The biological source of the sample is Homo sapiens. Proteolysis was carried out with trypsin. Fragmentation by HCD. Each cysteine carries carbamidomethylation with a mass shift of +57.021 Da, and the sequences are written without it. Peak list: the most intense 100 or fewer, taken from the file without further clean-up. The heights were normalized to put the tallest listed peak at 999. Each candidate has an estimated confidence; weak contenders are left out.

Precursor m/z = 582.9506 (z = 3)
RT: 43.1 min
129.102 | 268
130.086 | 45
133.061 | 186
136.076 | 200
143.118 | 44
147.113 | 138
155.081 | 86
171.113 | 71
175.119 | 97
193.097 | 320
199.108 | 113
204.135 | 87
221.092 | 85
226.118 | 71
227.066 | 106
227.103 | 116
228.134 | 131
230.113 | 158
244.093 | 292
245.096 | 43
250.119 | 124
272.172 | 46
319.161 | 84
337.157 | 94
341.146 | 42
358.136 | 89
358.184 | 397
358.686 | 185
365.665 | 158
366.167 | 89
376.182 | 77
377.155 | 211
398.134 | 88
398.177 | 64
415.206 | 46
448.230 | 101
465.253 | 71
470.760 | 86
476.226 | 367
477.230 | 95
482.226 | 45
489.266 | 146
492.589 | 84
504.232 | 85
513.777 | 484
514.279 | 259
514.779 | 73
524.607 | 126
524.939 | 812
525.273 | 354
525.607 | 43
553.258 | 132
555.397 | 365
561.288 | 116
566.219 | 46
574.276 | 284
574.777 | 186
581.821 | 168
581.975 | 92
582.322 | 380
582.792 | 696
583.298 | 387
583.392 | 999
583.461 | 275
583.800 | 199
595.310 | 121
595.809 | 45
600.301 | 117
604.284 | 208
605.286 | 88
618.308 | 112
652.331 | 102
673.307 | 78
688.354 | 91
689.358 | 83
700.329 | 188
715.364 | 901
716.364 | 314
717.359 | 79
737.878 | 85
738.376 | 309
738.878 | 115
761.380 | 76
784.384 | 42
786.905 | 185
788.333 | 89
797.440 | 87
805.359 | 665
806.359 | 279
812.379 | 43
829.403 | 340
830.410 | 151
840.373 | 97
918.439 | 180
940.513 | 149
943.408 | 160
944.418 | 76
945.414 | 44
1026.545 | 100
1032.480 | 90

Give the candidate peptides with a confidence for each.
(-17.03)-QHGAVQSGGLNPELNDK [0.99]

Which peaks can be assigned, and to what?
715.364: y6
805.359: b9
358.184: y6^2+
476.226: b5
829.403: y7
716.364: y6 13C
806.359: b9 13C
129.102: y1-18
377.155: b4
604.284: b6
358.686: y6^2+ 13C
918.439: b10
365.665: b8-18^2+
830.410: y7 13C
489.266: y4
147.113: y1
228.134: internal GAV
600.301: y5-18
618.308: y5
448.230: a5
477.230: b5 13C
337.157: b7-18^2+
1032.480: b11
366.167: b8-18^2+ 13C
788.333: b9-17
605.286: b6 13C
673.307: b7-18
376.182: y3
415.206: y7^2+
130.086: y1-17
812.379: y7-17
341.146: internal NPE

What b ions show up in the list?
b4, b5, b6, b9, b10 and b11.

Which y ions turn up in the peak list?
y1, y3, y4, y5, y6 and y7.